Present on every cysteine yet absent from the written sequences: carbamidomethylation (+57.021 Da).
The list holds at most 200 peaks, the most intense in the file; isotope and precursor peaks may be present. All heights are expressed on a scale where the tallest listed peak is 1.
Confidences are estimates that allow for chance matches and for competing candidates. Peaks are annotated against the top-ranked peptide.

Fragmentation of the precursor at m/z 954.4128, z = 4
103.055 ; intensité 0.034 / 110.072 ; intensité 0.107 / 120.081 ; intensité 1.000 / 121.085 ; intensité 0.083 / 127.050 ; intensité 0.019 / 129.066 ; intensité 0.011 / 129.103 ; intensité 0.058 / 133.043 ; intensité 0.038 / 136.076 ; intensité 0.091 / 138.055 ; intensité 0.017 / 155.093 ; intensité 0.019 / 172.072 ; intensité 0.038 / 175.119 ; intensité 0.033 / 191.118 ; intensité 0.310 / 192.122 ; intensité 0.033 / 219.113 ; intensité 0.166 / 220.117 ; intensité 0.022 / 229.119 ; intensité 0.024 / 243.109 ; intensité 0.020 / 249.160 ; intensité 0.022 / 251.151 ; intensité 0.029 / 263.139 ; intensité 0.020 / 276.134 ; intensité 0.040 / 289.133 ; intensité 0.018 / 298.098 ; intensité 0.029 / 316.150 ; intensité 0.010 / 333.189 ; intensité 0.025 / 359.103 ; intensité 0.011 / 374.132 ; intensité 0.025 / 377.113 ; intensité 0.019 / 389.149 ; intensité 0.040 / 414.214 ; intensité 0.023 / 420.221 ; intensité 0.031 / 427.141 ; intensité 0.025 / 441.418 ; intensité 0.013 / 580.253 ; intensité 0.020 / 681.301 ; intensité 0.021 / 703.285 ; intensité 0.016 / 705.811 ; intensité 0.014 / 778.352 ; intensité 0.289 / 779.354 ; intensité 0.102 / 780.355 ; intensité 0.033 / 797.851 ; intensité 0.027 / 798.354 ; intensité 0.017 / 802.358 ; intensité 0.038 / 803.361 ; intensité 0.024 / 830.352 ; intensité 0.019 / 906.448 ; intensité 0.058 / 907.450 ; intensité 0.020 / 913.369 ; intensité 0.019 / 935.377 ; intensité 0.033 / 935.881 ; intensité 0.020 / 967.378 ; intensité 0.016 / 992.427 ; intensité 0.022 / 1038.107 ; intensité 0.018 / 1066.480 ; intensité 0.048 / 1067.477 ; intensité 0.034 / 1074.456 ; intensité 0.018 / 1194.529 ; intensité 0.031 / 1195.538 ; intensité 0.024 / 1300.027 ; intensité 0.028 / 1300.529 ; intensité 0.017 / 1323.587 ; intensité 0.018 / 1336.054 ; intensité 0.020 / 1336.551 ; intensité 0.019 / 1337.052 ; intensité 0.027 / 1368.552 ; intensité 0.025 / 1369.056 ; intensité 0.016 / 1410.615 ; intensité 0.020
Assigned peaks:
immonium H 110.072
immonium F 120.081
immonium F 13C 121.085
AG internal 129.066
immonium C(cam) 133.043
immonium Y 136.076
GN internal 172.072
y1 175.119
a2 191.118
a2 13C 192.122
b2 219.113
b2 13C 220.117
DL internal 229.119
AGN internal 243.109
LH internal 251.151
VY internal 263.139
b3 276.134
CK internal 289.133
HC internal 298.098
SDL internal 316.150
y3 333.189
CDT-H2O internal 359.103
GNSD internal 374.132
CDT internal 377.113
CEV internal 389.149
YLH internal 414.214
y4 420.221
HCE internal 427.141
y5 580.253
y6 681.301
y12^2 705.811
y7 778.352
y7 13C 779.354
y7 13C2 780.355
y8 906.448
y8 13C 907.450
y16-CH4SO^2 935.377
y16-CH4SO^2 13C 935.881
y16^2 967.378
y9 1066.480
y9 13C 1067.477
y10 1194.529
y10 13C 1195.538
y11 1323.587
y12 1410.615
First choice: FAGNSDLVYLHCEVYLCDTM[Oxidation]SEQCKPTCSGTR
Match probability: 90%
Mods: oxidation on M20 | Calculated mass: 3813.6201 Da | Precursor error: +0.5 ppm | Explained intensity: 85% | Backbone bonds with an ion: 14 of 31 | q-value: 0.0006 | From protein: Uromodulin (Umod, P27590) | Position in protein: 558-589 | Protein's organism: Rattus norvegicus | Measured neutral mass: 3813.622 Da | Residues the ladder does not order: F1-A2, N4-L16, C17-M20, G30-T31

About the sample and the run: Sample from Rattus norvegicus. Conditions of this sample: method: nanoLC-MS/MS, data-dependent acquisition, label-free. Protease for the digest: trypsin.